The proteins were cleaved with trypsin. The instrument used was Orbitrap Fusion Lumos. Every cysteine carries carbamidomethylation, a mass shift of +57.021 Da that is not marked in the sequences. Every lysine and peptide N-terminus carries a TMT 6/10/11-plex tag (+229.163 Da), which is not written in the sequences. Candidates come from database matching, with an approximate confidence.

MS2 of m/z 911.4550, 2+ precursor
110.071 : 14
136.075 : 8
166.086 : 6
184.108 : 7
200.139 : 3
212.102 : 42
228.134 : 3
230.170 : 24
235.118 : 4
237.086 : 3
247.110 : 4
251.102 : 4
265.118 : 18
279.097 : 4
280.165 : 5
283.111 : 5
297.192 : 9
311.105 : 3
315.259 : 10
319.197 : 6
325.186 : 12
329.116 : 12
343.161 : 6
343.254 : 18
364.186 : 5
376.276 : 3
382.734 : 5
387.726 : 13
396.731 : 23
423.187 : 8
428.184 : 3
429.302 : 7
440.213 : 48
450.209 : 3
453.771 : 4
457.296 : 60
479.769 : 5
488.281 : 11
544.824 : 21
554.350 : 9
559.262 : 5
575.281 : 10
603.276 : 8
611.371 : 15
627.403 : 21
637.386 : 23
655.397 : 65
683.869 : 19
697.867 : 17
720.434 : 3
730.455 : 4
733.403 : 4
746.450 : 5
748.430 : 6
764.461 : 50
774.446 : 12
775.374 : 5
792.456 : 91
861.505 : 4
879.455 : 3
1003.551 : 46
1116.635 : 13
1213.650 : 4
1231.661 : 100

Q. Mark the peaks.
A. 329.116 = y2 +M[Oxidation]Y, 428.184 = y3 +V, 343.254 = b1 +L, 457.296 = b2 +N, 554.350 = b3 +P, 655.397 = b4 +T, 792.456 = b5 +H, 1003.551 = b7 +PN, 1116.635 = b8 +I, 1231.661 = b9 +D, 697.867 = b10 2+ +Y, 265.118 = y2-CH4SO, 311.105 = y2-H2O, 364.186 = y3-CH4SO, 637.386 = b4-H2O, 774.446 = b5-H2O, 1213.650 = b9-H2O, 315.259 = a1, 429.302 = a2, 627.403 = a4, 764.461 = a5, 879.455 = precursor-CH4SO 2+, 184.108 = internal NP-CO, 200.139 = internal NI-CO, 212.102 = internal NP, 228.134 = internal NI, 235.118 = internal HP, 247.110 = internal VM[Oxidation], 251.102 = internal DY-CO, 279.097 = internal DY, 325.186 = internal PNI, 343.161 = internal NID, 440.213 = internal PNID, 450.209 = internal NPTH, 603.276 = internal PNIDY, 110.071 = imm H, 136.075 = imm Y, 230.170 = cleaved tag

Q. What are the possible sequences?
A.
- LNPTHPNIDYVM[Oxidation]Y - 99%

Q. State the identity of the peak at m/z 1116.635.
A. m/z 1116.635 represents b8, namely the first 8 residues (LNPTHPNI), charge 1+.

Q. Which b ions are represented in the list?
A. b1, b2, b3, b4, b5, b7, b8, b9 and b10.

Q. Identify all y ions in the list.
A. y2 and y3.

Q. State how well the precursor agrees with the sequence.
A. The m/z should be 911.4558 in theory, so the error is -0.9 ppm.